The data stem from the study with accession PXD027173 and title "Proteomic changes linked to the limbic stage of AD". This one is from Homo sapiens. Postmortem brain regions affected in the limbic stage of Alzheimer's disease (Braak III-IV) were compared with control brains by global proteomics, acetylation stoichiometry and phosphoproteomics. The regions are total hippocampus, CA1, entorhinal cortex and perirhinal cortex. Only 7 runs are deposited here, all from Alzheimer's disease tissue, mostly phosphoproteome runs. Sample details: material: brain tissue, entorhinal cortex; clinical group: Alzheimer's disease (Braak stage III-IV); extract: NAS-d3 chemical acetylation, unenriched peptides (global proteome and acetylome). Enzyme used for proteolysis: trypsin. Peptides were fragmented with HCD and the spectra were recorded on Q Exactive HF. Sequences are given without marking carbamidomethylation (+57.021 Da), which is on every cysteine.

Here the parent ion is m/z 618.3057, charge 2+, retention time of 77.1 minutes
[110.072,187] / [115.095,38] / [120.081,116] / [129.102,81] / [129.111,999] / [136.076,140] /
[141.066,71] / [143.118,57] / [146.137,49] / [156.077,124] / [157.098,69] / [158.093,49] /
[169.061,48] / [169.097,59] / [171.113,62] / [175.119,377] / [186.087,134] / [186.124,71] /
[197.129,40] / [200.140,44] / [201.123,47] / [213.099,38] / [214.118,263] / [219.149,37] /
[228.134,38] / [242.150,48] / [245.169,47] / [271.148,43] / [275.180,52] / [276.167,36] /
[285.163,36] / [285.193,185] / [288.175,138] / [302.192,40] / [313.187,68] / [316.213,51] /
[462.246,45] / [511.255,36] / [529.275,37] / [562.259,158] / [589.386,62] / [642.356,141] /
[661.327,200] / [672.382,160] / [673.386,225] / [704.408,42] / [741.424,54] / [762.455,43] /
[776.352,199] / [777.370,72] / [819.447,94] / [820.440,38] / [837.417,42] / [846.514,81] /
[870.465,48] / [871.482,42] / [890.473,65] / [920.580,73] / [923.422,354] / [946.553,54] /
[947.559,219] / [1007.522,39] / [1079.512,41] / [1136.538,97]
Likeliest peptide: VGGVFDVSNADR
Assignment confidence: secure
Mods: none
Chemical formula: C52H82N16O19
Monoisotopic mass: 1234.5942 Da
Mass error: +2.1 ppm
Matched intensity: 35%
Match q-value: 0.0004
Protein: Creatine kinase B-type (CKB, P12277)
Position in protein: 330-341
Species: Homo sapiens
Stretches of unproven order: S8-D11
Peak labels: {"175.119": "y1+ +R", "562.259": "y5+", "661.327": "y6+ +V", "776.352": "y7+ +D", "923.422": "y8+ +F", "1079.512": "y10+ +GV", "1136.538": "y11+ +G", "157.098": "b2+ +VG", "214.118": "b3+ +G", "313.187": "b4+ +V", "158.093": "y1-NH3+", "129.102": "a2+", "186.124": "a3+", "285.193": "a4+", "120.081": "Imm-F"}